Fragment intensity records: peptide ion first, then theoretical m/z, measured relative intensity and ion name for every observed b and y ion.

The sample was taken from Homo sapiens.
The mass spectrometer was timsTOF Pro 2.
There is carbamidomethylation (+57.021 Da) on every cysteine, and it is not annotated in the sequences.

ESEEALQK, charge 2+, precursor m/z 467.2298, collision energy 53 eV
217.08	31	b_2
275.17	56	y_2
346.12	100	b_3
388.26	47	y_3
459.29	50	y_4
588.34	61	y_5
717.38	56	y_6
787.35	29	b_7
804.41	66	y_7

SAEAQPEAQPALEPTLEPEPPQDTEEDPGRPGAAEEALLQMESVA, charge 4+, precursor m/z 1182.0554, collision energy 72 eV
288.12	100	b_3
359.16	73	b_4
487.21	54	b_5
536.24	10	y_5
584.27	15	b_6
664.30	32	y_6
713.31	62	b_7
777.38	15	y_7
784.35	17	b_8
836.42	34	y_16^2
912.41	45	b_9
913.46	51	y_18^2
961.50	37	y_9
1035.49	40	y_20^2
1080.50	32	b_11
1150.54	40	y_22^2
1193.58	18	b_12
1322.62	50	b_13
1361.66	16	y_13
1369.13	17	y_26^2
1482.18	38	y_28^2
1515.74	54	y_15
1605.74	49	b_30^2
1762.85	27	b_17

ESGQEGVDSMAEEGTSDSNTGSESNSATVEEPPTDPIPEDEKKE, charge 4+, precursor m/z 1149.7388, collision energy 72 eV
217.08	82	b_2
276.16	83	y_2
402.16	59	b_4
404.25	59	y_3
531.20	57	b_5
533.29	45	y_4
542.78	40	y_9^2
588.23	55	b_6
648.32	64	y_5
650.82	92	y_11^2
687.29	43	b_7
699.34	61	y_12^2
747.87	82	y_13^2
802.32	20	b_8
812.39	70	y_14^2
874.42	100	y_7
876.91	10	y_15^2
889.35	52	b_9
1020.39	55	b_10
1084.55	59	y_9
1091.43	30	b_11
1156.54	39	y_21^2
1199.58	39	y_10
1220.47	27	b_12
1221.06	50	y_22^2
1264.58	50	y_23^2
1293.09	50	y_24^2
1343.61	20	y_25^2
1349.52	53	b_13
1397.68	46	y_12
1400.64	62	y_26^2
1444.15	36	y_27^2
1494.73	36	y_13
1501.67	65	y_28^2
1507.59	48	b_15
1545.18	51	y_29^2
1595.71	28	y_30^2
1623.77	52	y_14
1624.22	20	y_31^2
1796.68	16	b_18
1851.89	9	y_16

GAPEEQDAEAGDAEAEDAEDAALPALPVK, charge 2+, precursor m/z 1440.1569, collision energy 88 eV
343.23	81	y_3
355.16	66	b_4
456.32	100	y_4
484.20	31	b_5
624.41	59	y_6
727.29	45	b_7
737.49	49	y_7
798.33	52	b_8
879.57	56	y_9
927.37	57	b_9
994.59	33	y_10
1194.67	40	y_12
1438.74	45	y_14
1441.57	43	b_15
1509.78	11	y_15
1824.89	23	y_18

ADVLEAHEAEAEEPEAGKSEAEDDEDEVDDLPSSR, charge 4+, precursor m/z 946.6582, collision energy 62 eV
187.07	48	b_2
262.15	33	y_2
286.14	43	b_3
444.72	12	y_8^2
446.24	100	y_4
528.27	30	b_5
533.25	41	b_10^2
559.32	37	y_5
568.76	43	b_11^2
599.30	26	b_6
631.28	32	y_11^2
633.29	35	b_12^2
674.35	36	y_6
697.81	59	b_13^2
736.36	27	b_7
746.33	59	b_14^2
789.37	94	y_7
810.85	40	b_15^2
846.37	47	b_16^2
865.41	24	b_8
888.44	54	y_8
936.44	53	b_9
1017.48	58	y_9
1046.97	29	b_20^2
1065.48	37	b_10
1082.49	28	b_21^2
1132.51	19	y_10
1136.52	26	b_11
1146.98	38	y_21^2
1147.01	55	b_22^2
1261.55	28	y_11
1262.04	35	b_24^2
1265.56	34	b_12
1324.55	20	y_24^2
1326.56	31	b_25^2
1376.58	40	y_12
1384.07	30	b_26^2
1394.61	36	b_13
1448.59	39	b_27^2
1491.61	6	y_13
1749.74	6	y_32^2

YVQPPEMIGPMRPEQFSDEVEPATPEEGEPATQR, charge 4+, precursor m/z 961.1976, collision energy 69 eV
263.14	9	b_2
286.66	10	y_5^2
303.18	12	y_2
391.20	22	b_3
404.23	8	y_3
444.21	5	y_8^2
475.26	15	y_4
488.25	4	b_4
508.74	6	y_9^2
557.26	46	y_10^2
572.32	100	y_5
585.30	3	b_5
607.79	19	y_11^2
691.83	29	y_13^2
701.36	13	y_6
714.35	3	b_6
756.35	3	y_14^2
758.38	39	y_7
813.39	4	b_14^2
845.39	7	b_7
870.41	6	y_16^2
887.42	31	y_8
950.96	4	b_16^2
958.47	6	b_8
971.44	6	y_18^2
994.47	2	b_17^2
1015.49	5	b_9
1016.46	15	y_9
1051.99	9	b_18^2
1109.00	5	y_20^2
1113.52	47	y_10
1116.51	4	b_19^2
1166.04	9	b_20^2
1173.52	3	y_21^2
1214.56	20	y_11
1222.05	6	y_22^2
1230.56	6	b_21^2
1285.60	7	y_12
1314.61	4	b_23^2
1365.13	6	b_24^2
1365.62	2	y_24^2
1382.65	15	y_13
1399.69	1	b_12
1413.66	2	b_25^2
1442.66	5	y_26^2
1511.70	6	y_14
1610.77	3	y_15
1625.78	2	b_14
1635.73	4	b_29^2
1677.77	3	y_30^2
1719.78	2	b_31^2
1739.81	2	y_16
1753.84	1	b_15
1900.91	4	b_16
1941.87	1	y_18

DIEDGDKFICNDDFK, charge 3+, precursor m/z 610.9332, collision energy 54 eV
229.12	83	b_2
294.18	36	y_2
409.21	98	y_3
524.24	79	y_4
638.28	84	y_5
798.31	100	y_6
911.39	89	y_7
1058.46	70	y_8
1358.60	32	y_11

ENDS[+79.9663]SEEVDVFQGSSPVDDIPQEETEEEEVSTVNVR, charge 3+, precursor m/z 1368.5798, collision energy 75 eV
244.09	35	b_2
388.23	97	y_3
487.30	48	y_4
526.12	48	b_4
581.29	7	y_10^2
588.35	43	y_5
675.38	100	y_6
742.19	45	b_6
774.45	46	y_7
825.38	45	y_14^2
871.24	44	b_7
889.41	8	y_15^2
903.49	35	y_8
937.93	8	y_16^2
970.30	17	b_8
1032.53	64	y_9
1085.33	18	b_9
1161.57	15	y_10
1184.40	55	b_10
1207.56	28	y_21^2
1290.62	48	y_11
1294.60	68	y_23^2
1323.11	28	y_24^2
1331.47	40	b_11
1387.14	8	y_25^2
1391.66	26	y_12
1459.53	8	b_12
1460.67	41	y_26^2
1510.20	51	y_27^2
1520.71	24	y_13
1567.72	8	y_28^2
1603.58	21	b_14
1617.25	46	y_29^2
1649.75	25	y_14
1777.81	26	y_15
1787.66	29	b_16
1874.86	44	y_16
1886.73	18	b_17

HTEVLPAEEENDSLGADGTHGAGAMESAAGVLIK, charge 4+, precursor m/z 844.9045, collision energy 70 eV
239.11	34	b_2
260.20	30	y_2
339.18	24	b_6^2
368.16	78	b_3
373.28	42	y_3
439.22	16	b_8^2
467.22	93	b_4
472.35	11	y_4
503.75	17	b_9^2
529.37	19	y_5
568.27	28	b_10^2
580.31	100	b_5
600.41	6	y_6
671.45	7	y_7
677.36	7	b_6
682.80	8	b_12^2
706.37	22	y_15^2
726.32	10	b_13^2
748.40	70	b_7
756.90	17	y_16^2
758.48	20	y_8
785.41	19	y_17^2
842.92	22	y_18^2
877.44	31	b_8
878.44	24	y_19^2
887.52	23	y_9
906.95	12	y_20^2
963.49	23	y_21^2
983.44	10	b_19^2
1006.48	27	b_9
1007.01	18	y_22^2
1018.56	15	y_10
1064.52	15	y_23^2
1089.60	12	y_11
1121.54	14	y_24^2
1135.53	15	b_10
1146.62	21	y_12
1186.06	12	y_25^2
1217.66	5	y_13
1249.57	8	b_11
1274.68	12	y_14
1315.11	11	y_27^2
1350.62	8	y_28^2
1353.58	11	b_27^2
1411.74	6	y_15
1451.63	5	b_13
1569.81	15	y_17
1684.83	6	y_18
1755.87	6	y_19
1812.89	8	y_20